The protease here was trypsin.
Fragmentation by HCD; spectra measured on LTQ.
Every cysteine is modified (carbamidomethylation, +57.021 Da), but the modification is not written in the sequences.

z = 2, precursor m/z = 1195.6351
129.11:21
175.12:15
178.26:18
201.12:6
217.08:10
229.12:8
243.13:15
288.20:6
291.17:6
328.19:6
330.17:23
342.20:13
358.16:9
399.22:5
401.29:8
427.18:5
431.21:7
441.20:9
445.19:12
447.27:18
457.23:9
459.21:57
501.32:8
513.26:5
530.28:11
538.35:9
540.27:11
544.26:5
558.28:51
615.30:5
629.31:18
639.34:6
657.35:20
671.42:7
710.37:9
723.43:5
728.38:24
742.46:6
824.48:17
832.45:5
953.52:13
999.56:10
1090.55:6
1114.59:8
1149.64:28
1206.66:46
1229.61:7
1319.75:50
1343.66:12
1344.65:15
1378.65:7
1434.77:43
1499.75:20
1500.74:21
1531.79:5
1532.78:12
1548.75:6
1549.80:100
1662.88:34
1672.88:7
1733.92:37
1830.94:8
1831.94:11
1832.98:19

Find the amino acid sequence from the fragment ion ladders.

At charge 2+, a precursor m/z of 1195.6351 gives a neutral mass of 2389.256 Da.

y series | from C-terminus | start H2O + H+ (19.018):
y1 175.12: +156.10 = R
y2 288.20: +113.08 = L/I
y3 401.29: +113.09 = L/I
y4 538.35: +137.06 = H
y6 723.43: +185.08 = a gap that may be A + N, or G + Q (this step gives no order)
y7 824.48: +101.05 = T
y8 953.52: +129.04 = E
y10 1149.64: +196.12 = a gap that may be P + V (this step gives no order)
y11 1206.66: +57.02 = G
y12 1319.75: +113.09 = L/I
y13 1434.77: +115.02 = D
y14 1549.80: +115.03 = a mass that would fit D
y15 1662.88: +113.08 = L/I
y16 1733.92: +71.04 = A
y17 1832.98: +99.06 = V
From the last y ion to the whole peptide (MH+): 557.28 = an unread stretch

From the N-terminus, the b series, with one proton (1.007) as its origin:
b2 217.08: +216.07 = a gap that may be D + T, or E + S (this step gives no order)
b3 330.17: +113.09 = L/I
b4 459.21: +129.04 = E
b5 558.28: +99.07 = V
b6 657.35: +99.07 = V
b7 728.38: +71.03 = A

Combined: <gap 216.07>LEVVAL<gap 115.03>DLG<gap 196.12>ET<gap 185.08>HLLR. These steps give only the mass of each gap. L = Leu or Ile.

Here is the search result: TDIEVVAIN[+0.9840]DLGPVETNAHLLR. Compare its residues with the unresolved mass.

216.07: TD, 216.075 by calculation
115.03: N[+0.9840], 115.027 by calculation
196.12: PV, 196.121 by calculation
185.08: NA, 185.080 by calculation
The whole peptide comes to 2389.249 Da, against 2389.256 measured.

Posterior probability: 99%
Fragment ions: 175.12 (y1); 288.20 (y2); 401.29 (y3); 538.35 (y4); 723.43 (y6); 824.48 (y7); 953.52 (y8); 1149.64 (y10); 1206.66 (y11); 1319.75 (y12); 1434.77 (y13); 1549.80 (y14); 1662.88 (y15); 1733.92 (y16); 1832.98 (y17); 217.08 (b2); 330.17 (b3); 459.21 (b4); 558.28 (b5); 657.35 (b6); 728.38 (b7); 1531.79 (y14-H2O); 1532.78 (y14-NH3); 441.20 (b4-H2O); 540.27 (b5-H2O); 639.34 (b6-H2O); 710.37 (b7-H2O); 431.21 (a4); 530.28 (a5); 201.12 (DI-CO internal); 229.12 (DI internal); 243.13 (IE internal); 328.19 (EVV internal); 342.20 (IEV internal); 358.16 (DIE internal); 399.22 (EVVA internal); 457.23 (DIEV internal)